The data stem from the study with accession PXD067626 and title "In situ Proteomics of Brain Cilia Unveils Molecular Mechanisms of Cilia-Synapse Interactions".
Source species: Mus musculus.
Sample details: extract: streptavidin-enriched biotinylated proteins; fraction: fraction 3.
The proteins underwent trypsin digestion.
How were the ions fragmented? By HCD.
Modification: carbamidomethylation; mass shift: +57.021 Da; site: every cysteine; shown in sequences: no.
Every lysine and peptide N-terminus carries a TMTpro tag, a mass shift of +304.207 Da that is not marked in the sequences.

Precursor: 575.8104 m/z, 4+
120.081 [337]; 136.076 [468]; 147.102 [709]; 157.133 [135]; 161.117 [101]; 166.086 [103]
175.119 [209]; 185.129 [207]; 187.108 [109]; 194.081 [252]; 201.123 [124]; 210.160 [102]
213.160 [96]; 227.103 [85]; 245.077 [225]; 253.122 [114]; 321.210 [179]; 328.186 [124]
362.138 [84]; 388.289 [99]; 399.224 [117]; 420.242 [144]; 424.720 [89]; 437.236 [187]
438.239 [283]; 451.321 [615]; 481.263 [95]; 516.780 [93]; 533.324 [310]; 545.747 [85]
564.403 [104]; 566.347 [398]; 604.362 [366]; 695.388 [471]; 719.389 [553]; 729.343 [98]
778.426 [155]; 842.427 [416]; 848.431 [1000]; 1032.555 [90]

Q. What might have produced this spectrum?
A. DLADELALVDVM(+15.99)EDK, very high

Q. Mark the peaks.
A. {"848.431": "b5", "451.321": "y1", "719.389": "b4", "695.388": "y3", "842.427": "y4", "566.347": "y2", "604.362": "b3", "533.324": "b2", "245.077": "int DE", "185.129": "int LA", "778.426": "y4-CH4SO", "420.242": "b1", "157.133": "int LA-CO", "328.186": "int LVD", "399.224": "int ALVD", "213.160": "int LV", "1032.555": "b7", "362.138": "int DVM(+15.99)"}

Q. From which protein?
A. L-lactate dehydrogenase A chain (Ldha, P06151), residues 43 to 57.

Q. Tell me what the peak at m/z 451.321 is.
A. Peak m/z 451.321 -> y1: the last residue (K), charge 1+.

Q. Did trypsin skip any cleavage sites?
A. No missed sites.